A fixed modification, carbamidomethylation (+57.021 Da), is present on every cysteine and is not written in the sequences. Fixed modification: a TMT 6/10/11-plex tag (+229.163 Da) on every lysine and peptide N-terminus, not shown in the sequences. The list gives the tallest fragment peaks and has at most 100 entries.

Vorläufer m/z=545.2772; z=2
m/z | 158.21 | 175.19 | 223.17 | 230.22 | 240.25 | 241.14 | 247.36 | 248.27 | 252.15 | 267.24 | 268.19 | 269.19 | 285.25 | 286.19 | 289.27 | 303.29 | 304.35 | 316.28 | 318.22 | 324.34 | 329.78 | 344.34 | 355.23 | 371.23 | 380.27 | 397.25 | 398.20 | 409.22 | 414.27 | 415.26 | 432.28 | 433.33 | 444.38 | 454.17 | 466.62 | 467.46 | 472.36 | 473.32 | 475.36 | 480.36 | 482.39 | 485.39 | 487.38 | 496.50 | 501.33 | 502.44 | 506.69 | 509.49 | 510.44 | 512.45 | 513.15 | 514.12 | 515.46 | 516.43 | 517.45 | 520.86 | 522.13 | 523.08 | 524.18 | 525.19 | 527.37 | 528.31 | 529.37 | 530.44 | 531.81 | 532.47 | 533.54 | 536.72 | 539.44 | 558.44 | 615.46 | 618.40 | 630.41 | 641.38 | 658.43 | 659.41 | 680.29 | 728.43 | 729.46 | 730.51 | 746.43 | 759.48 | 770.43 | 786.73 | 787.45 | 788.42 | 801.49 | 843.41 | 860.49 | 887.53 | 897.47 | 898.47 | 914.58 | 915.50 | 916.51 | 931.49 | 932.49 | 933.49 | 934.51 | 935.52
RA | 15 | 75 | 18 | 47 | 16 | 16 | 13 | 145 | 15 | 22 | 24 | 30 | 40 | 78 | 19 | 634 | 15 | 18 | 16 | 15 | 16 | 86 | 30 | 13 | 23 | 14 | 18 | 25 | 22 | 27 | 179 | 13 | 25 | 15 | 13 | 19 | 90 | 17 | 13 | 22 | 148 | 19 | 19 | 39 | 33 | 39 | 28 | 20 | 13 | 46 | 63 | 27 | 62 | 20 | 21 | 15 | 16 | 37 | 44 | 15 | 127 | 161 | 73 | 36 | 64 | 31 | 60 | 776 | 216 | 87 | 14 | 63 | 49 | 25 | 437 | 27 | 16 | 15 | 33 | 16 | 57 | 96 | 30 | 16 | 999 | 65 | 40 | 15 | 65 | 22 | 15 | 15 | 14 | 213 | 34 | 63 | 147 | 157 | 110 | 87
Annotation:
175.19: y1
285.25: y2-H2O
286.19: y2-NH3
303.29: y2
344.34: b1
414.27: y3-H2O
415.26: y3-NH3
432.28: y3
433.33: y3 isotope
444.38: a2
472.36: b2
473.32: b2 isotope
501.33: a3
512.45: b3-NH3
529.37: b3
536.72: precursor-H2O++
618.40: y5
630.41: a4
641.38: b4-NH3
658.43: b4
659.41: b4 isotope
729.46: y6-NH3
730.51: y6-NH3 isotope
746.43: y6
759.48: a5
770.43: b5-NH3
787.45: b5
788.42: b5 isotope
887.53: a6
915.50: b6
916.51: b6 isotope
Sequence: NQGEEQR
Probability correct: 0.99
Mods: only the fixed ones
Chemical formula: C40[13C]4H73N14[15N]O17
Theoretical neutral mass: 1088.5413 Da
Error: -1.4 ppm
Cleavages seen: 6 of 6
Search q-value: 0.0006
From protein: Deoxyribonuclease-2-alpha (DNASE2, O00115)
Organism: Homo sapiens
Neutral mass: 1088.540 Da
Order taken from the database: none

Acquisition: Organism(s): Homo sapiens. The proteins were cleaved with trypsin. For these measurements the instrument was Orbitrap Fusion Lumos and fragmentation was done by CID. Fragment m/z values are accurate only to about 0.5.